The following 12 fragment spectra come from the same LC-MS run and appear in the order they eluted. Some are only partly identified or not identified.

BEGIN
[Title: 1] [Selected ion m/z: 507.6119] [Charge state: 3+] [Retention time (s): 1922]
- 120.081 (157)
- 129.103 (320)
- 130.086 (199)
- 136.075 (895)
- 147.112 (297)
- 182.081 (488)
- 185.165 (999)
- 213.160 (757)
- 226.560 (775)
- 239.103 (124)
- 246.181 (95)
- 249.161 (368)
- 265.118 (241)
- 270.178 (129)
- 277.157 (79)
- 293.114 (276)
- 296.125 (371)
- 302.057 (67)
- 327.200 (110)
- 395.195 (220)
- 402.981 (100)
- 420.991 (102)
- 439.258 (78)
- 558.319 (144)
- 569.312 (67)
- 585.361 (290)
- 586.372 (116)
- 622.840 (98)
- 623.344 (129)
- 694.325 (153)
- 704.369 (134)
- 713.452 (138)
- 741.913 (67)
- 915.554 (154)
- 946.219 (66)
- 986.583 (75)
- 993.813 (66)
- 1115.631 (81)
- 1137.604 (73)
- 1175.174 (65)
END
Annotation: y1-H2O+ (129.103), y1-NH3+ (130.086), Y immonium (136.075), y1+ (147.112), y2+ (246.181), a2+ (249.161), b2+ (277.157), int TKP (327.200), int PELV (439.258), y10++ (558.319), y5+ (585.361), y11++ (622.840), y11++ isotope (623.344), y12++ (704.369), y6+ (713.452), y8+ (915.554), y9+ (986.583), y10+ (1115.631)
Best candidate: IYEEATTKPELVK
Assignment confidence: 99%
Error: +0.3 ppm
Bonds covered: 9 of 12
From protein: Probable glycine dehydrogenase (decarboxylating) subunit 2 (gcvPB, A0A1M7SHY2)
Organism: Fervidobacterium gondwanense

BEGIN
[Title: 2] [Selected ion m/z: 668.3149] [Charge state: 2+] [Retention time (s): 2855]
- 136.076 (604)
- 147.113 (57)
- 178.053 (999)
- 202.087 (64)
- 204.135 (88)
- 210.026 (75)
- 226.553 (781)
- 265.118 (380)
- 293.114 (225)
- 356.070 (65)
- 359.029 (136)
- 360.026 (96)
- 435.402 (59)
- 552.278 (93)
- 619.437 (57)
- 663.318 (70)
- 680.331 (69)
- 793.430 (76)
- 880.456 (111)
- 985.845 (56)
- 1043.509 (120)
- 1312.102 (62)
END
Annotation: Y immonium (136.076), y1+ (147.113), y2+ (204.135), a2+ (265.118), b2+ (293.114), y5+ (552.278), y6-NH3+ (663.318), y6+ (680.331), y7+ (793.430), y8+ (880.456), y9+ (1043.509)
Best candidate: YEYSLQNYAGK
Assignment confidence: 99%
Error: +0.7 ppm
Bonds covered: 7 of 10
From protein: Endo-beta-N-acetylglucosaminidase D (SAMN02745226_01500, A0A1M7T3B2)
Organism: Fervidobacterium gondwanense

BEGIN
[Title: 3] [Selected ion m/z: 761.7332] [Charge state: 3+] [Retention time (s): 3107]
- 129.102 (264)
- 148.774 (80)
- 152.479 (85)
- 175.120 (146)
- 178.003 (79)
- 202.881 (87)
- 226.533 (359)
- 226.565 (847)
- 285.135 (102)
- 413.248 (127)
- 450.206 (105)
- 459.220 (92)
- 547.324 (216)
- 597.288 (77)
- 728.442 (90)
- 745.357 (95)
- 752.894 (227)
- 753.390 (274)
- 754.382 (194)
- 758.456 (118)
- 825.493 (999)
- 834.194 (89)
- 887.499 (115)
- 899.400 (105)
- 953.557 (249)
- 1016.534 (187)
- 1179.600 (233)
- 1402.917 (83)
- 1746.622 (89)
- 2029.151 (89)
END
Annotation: y1+ (175.120), b2+ (285.135), y7++ (413.248), b9-H2O++ (450.206), b5-H2O+ (597.288), y6+ (728.442), y7+ (825.493), b9-H2O+ (899.400), y8+ (953.557)
Best candidate: FHTQTGGSTLTAQQPLNNVIR
Assignment confidence: 90%
Error: +0.5 ppm
Bonds covered: 5 of 20
From protein: methylmalonyl-CoA mutase (SAMN02745226_00268, A0A1M7RX91)
Organism: Fervidobacterium gondwanense

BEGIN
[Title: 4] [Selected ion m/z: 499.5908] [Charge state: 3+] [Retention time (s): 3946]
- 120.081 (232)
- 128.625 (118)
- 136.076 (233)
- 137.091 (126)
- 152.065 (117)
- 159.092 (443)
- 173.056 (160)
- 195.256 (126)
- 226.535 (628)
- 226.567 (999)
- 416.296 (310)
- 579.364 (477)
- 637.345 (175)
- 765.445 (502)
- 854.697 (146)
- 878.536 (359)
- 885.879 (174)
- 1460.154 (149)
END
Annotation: Y immonium (136.076), W immonium (159.092), b2+ (173.056), y3+ (416.296), y4+ (579.364), y5+ (765.445), y6+ (878.536)
Best candidate: DGGM[Oxidation]EIIWYIRK
Assignment confidence: 90%
Error: +0.8 ppm
Bonds covered: 5 of 11
From protein: Peptide/nickel transport system substrate-binding protein (SAMN02745226_00411, A0A1M7S0N2)
Organism: Fervidobacterium gondwanense

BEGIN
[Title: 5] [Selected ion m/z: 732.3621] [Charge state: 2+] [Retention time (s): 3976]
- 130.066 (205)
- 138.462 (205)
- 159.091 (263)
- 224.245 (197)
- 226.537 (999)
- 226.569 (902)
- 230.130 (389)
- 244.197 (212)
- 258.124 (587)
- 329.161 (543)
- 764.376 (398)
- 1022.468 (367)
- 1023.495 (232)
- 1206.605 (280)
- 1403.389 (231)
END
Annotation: W immonium (159.091), a2+ (230.130), b2+ (258.124), b3+ (329.161), y6+ (764.376), y9+ (1022.468), y11+ (1206.605)
Best candidate: WAALSGNPEDIYK
Assignment confidence: 90%
Error: +0.3 ppm
Bonds covered: 4 of 12
From protein: Urocanate hydratase (hutU, A0A1M7T6I4)
Organism: Fervidobacterium gondwanense

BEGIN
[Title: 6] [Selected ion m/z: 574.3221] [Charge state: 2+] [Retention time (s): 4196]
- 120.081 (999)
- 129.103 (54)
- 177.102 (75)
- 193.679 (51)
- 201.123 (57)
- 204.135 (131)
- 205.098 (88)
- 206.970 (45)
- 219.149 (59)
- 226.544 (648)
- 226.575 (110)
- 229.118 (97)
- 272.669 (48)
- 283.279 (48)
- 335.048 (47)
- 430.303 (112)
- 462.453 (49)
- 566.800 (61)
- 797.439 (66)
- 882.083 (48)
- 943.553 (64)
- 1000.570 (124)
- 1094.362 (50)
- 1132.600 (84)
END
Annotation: F immonium (120.081), y1-H2O+ (129.103), a2+ (177.102), int EV-CO (201.123), y2+ (204.135), b2+ (205.098), int EV (229.118), y4+ (430.303), y9+ (943.553), y10+ (1000.570)
Best candidate: FGDGEVILLGK
Assignment confidence: 90%
Error: +1.0 ppm
Bonds covered: 4 of 10
From protein: DUF4350 domain-containing protein (SAMN02745226_00470, A0A1M7S4X4)
Organism: Fervidobacterium gondwanense

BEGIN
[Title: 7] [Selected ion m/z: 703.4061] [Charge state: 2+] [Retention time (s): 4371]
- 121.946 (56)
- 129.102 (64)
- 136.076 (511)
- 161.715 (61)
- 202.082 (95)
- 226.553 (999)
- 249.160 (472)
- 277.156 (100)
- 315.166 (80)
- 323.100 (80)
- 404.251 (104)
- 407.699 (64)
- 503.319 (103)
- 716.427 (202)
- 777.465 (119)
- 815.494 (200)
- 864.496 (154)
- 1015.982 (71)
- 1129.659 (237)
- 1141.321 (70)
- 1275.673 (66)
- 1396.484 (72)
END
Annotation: y1-H2O+ (129.102), Y immonium (136.076), int SN (202.082), a2+ (249.160), b2+ (277.156), int LSN (315.166), y4+ (404.251), y5+ (503.319), y7+ (716.427), y8+ (815.494), y11+ (1129.659)
Best candidate: YLSNLVNVVGTVK
Assignment confidence: 90%
Error: -0.0 ppm
Bonds covered: 5 of 12
From protein: Nucleotide-binding protein (SAMN02745226_00304, A0A1M7RXR4)
Organism: Fervidobacterium gondwanense

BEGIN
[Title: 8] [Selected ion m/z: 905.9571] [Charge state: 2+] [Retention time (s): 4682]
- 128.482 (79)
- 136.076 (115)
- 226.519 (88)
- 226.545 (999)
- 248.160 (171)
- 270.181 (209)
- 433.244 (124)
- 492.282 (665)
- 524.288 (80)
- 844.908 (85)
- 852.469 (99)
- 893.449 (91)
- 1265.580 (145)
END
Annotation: Y immonium (136.076), y2+ (248.160), b3+ (270.181), b4+ (433.244), y4+ (492.282), y8+ (893.449), y11+ (1265.580)
Best candidate: VGIYINEEGNMVPFTK
Assignment confidence: 90%
Error: +1.4 ppm
Bonds covered: 6 of 15
From protein: EDD domain protein, DegV family (SAMN02745226_00466, A0A1M7S4I0)
Organism: Fervidobacterium gondwanense

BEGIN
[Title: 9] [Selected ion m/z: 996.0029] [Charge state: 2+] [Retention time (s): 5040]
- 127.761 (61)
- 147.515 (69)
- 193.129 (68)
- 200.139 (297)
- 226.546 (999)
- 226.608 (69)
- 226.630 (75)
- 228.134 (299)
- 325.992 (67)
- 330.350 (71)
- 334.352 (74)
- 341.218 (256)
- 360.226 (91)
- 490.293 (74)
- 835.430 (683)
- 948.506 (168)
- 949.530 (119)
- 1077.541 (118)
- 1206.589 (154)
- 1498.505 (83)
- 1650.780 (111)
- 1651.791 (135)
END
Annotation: a2+ (200.139), b2+ (228.134), b3+ (341.218), y3+ (360.226), y7+ (835.430), y8+ (948.506), y9+ (1077.541), y10+ (1206.589), y14+ (1650.780), y14+ isotope (1651.791)
Best candidate: NLLTDEVEELPYNTNVK
Assignment confidence: 90%
Error: +0.9 ppm
Bonds covered: 7 of 16
From protein: Serine protease, subtilisin family (SAMN02745226_01890, A0A1M7TDR3)
Organism: Fervidobacterium gondwanense

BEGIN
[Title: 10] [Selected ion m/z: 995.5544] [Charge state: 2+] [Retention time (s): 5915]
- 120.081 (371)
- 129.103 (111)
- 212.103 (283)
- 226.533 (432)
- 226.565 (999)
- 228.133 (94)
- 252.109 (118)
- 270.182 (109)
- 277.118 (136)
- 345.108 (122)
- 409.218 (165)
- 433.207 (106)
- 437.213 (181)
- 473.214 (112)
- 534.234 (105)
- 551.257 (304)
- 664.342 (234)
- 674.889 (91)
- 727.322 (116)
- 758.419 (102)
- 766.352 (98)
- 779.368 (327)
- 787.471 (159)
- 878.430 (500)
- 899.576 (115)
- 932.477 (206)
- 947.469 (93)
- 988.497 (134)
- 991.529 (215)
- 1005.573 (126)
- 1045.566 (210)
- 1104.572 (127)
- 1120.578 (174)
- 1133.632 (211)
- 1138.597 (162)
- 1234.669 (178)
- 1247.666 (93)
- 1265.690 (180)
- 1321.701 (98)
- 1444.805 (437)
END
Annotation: F immonium (120.081), y1-H2O+ (129.103), b3+ (270.182), y8+ (787.471), y10+ (1005.573), y12+ (1133.632), y13+ (1234.669), y15+ (1444.805)
Best candidate: IGVFEPLTGAFAAGGQLTLK
Assignment confidence: 90%
Error: +0.4 ppm
Bonds covered: 6 of 19
From protein: Amino acid/amide ABC transporter substrate-binding protein, HAAT family (TC 3.A.1.4.-) (SAMN02745226_00285, A0A1M7RWZ1)
Organism: Fervidobacterium gondwanense

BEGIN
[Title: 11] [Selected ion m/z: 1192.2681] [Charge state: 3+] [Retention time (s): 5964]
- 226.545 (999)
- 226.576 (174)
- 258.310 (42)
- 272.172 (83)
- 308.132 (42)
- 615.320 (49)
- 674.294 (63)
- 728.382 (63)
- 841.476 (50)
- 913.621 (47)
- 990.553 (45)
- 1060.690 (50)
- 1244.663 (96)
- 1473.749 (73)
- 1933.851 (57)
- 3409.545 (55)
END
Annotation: y2+ (272.172), y5+ (615.320), b6-H2O+ (674.294), y6+ (728.382), y7+ (841.476), y10+ (1244.663), y13+ (1473.749)
Best candidate: EMGINFVFVSAPDPLGEQGLTGAQQFILEDVPR
Assignment confidence: 60%

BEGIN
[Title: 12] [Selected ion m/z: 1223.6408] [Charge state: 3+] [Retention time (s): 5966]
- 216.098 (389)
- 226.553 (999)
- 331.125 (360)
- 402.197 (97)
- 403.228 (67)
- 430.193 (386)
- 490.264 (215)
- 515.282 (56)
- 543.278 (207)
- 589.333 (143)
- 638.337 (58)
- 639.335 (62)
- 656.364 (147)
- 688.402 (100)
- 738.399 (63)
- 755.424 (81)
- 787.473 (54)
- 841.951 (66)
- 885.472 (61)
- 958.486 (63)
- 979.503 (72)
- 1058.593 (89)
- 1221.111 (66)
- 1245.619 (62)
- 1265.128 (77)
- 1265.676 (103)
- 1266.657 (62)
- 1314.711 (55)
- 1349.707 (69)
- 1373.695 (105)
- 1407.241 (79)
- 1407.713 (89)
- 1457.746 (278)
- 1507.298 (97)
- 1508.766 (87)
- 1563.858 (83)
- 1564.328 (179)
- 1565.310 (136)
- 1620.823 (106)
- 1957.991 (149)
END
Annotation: b2+ (216.098), b3+ (331.125), a4+ (402.197), y4+ (403.228), b4+ (430.193), y5+ (490.264), a5+ (515.282), b5+ (543.278), y6+ (589.333), b6-NH3+ (639.335), b6+ (656.364), y7+ (688.402), b7-NH3+ (738.399), b7+ (755.424), y8+ (787.473), y9-NH3+ (885.472), y18++ (979.503), y11+ (1058.593), y26++ (1349.707), y13+ (1373.695), y27++ (1407.241), y28++ (1457.746), y29++ (1507.298), y18+ (1957.991)
Best candidate: NTDVILVTDAVSGLLAEPLKMDEWGVDVVVSGAQK
Assignment confidence: 90%
Error: -0.4 ppm
Bonds covered: 16 of 34
From protein: L-aspartate aminotransferase apoenzyme (SAMN02745226_00814, A0A1M7SE38)
Organism: Fervidobacterium gondwanense

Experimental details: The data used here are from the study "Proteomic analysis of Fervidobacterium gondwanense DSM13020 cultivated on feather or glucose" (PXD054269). Sample origin: Fervidobacterium gondwanense DSM 13020. Recorded for this sample: strain: DSM 13020; genome: CP126501. Enzymatic digestion was performed using trypsin. The spectra were recorded on Orbitrap Exploris 480.